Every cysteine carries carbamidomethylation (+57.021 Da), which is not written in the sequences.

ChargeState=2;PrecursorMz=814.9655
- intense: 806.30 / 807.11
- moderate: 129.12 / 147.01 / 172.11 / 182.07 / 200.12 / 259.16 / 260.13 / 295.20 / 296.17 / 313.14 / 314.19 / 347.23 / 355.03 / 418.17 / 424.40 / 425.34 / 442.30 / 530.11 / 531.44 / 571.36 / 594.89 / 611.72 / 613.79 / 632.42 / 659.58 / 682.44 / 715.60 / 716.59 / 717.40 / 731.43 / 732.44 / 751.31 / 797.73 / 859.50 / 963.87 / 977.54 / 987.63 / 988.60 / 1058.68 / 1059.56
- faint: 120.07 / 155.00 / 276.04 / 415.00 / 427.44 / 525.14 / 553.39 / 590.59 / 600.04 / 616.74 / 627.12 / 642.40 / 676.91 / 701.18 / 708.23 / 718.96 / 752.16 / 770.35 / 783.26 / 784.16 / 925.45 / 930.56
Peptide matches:
  QALEEAGAKVTLASLK (secure)
PTMs: none
Theoretical neutral mass: 1627.9145 Da
Intensity explained: 49%
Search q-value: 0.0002
Source protein: Type 1 glutamine amidotransferase (N4G62_15135, A0ABU5LUH5)
Residues: 17-32
Observed mass: 1627.916 Da
Annotated peaks:
| m/z | ion |
|---|---|
| 806.30 | parent-H2O^2 |
| 715.60 | y14^2 |
| 987.63 | y10 |
| 200.12 | b2 |
| 632.42 | y6 |
| 1058.68 | y11 |
| 147.01 | y1 |
| 751.31 | y15^2 |
| 313.14 | b3 |
| 172.11 | a2 |
| 129.12 | y1-H2O |
| 295.20 | b3-H2O |
| 442.30 | b4 |
| 1059.56 | y11 isotope |
| 531.44 | y5 |
| 859.50 | y8 |
| 988.60 | y10 isotope |
| 347.23 | y3 |
| 731.43 | y7 |
| 571.36 | b5 |
| 418.17 | y4 |
| 182.07 | b2-H2O |
| 682.44 | b7-NH3 |
| 930.56 | y9 |
| 553.39 | b5-H2O |
| 642.40 | b6 |
| 770.35 | b8 |

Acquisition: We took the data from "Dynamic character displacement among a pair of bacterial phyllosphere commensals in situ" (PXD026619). The study's record names Rhizobium sp. Leaf68 and Sphingomonas sp. Leaf257. The proteins underwent trypsin digestion. Fragmentation: HCD; instrument: Orbitrap Fusion. Fragment masses are of low resolution, good to about 0.5 m/z.